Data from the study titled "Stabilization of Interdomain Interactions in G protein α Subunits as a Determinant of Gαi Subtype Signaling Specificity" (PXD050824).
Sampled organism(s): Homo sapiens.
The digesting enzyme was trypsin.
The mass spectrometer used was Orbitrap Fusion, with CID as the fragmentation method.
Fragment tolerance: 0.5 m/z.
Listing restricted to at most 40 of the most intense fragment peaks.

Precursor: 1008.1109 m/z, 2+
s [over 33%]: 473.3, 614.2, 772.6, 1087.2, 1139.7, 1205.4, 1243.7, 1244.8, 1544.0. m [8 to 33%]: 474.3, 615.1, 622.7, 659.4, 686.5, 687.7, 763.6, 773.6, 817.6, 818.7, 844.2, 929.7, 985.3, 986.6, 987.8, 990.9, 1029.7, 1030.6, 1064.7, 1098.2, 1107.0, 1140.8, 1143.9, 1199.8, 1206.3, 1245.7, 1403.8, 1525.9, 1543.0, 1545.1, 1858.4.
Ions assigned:
473.3	y2
659.4	y4
772.6	y5
986.6	y7
844.2	y11^2
686.5	b2
817.6	b3
1029.7	b5
1243.7	b7
622.7	b7^2
1543.0	b10
1525.9	b10-NH3
474.3	y2 iso1
773.6	y5 iso1
1030.6	b5 iso1
1244.8	b7 iso1
Candidate sequences:
* (tmt)-VK(tmt)MPDVDISVPK(tmt) - high
Elemental formula: C83[13C]12H162N17[15N]3O24S | Precursor mass error: -1.6 ppm | Explained intensity: 43% | Bonds covered: 7 of 11 | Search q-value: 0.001 | Species: Homo sapiens | Measured neutral mass: 2014.207 Da | Order not shown by the fragments: P4-D5, V6-D7, S9-V10, P11-K12